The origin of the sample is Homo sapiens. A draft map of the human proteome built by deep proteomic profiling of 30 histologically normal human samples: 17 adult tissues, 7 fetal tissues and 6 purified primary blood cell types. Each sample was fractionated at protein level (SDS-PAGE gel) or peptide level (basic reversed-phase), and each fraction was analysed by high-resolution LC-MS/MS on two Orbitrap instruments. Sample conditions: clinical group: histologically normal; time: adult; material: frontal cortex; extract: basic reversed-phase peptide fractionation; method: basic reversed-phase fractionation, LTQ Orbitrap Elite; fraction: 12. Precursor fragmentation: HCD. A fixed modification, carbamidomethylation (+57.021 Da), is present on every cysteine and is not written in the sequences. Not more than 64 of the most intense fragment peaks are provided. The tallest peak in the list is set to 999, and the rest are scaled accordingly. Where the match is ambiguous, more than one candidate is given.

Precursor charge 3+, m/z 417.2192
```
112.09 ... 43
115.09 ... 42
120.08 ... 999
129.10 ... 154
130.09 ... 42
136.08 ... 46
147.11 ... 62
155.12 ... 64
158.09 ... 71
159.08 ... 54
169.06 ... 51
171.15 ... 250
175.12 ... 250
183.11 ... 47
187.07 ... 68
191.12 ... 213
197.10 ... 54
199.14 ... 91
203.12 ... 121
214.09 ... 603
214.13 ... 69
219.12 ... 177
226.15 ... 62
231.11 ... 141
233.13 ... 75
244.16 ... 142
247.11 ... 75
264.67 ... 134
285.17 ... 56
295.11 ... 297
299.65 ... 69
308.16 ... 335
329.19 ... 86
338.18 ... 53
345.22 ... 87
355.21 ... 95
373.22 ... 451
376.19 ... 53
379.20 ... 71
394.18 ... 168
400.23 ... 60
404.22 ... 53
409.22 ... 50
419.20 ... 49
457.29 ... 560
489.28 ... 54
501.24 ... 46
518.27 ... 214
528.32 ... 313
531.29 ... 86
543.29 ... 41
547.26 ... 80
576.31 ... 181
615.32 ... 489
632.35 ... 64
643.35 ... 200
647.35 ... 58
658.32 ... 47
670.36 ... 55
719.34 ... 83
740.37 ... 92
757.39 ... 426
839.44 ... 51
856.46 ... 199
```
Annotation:
| m/z | ion |
|---|---|
| 112.09 | imm R-NH3 |
| 120.08 | imm F |
| 129.10 | y1-H2O |
| 130.09 | y1-NH3 |
| 147.11 | y1 |
| 226.15 | y2-H2O |
| 231.11 | b2-CH4SO |
| 244.16 | y2 |
| 264.67 | y5²⁺ |
| 285.17 | AGR internal |
| 295.11 | b2 |
| 379.20 | y7²⁺ |
| 394.18 | b3 |
| 457.29 | y4 |
| 528.32 | y5 |
| 543.29 | b5-CH4SO |
| 643.35 | y6 |
| 658.32 | b6-CH4SO |
| 740.37 | y7-NH3 |
| 757.39 | y7 |
| 839.44 | y8-NH3 |
| 856.46 | y8 |
Putative IDs:
* FM(ox)VVNDAGRPK, 0.90
Elemental formula: C54H88N16O16S; Theoretical neutral mass: 1248.6285 Da; Explained intensity: 45%; Bond coverage: 8 of 10; Protein's organism: Homo sapiens; Neutral mass: 1248.636 Da; Residues whose order the peaks leave open: F1-M2, G8-R9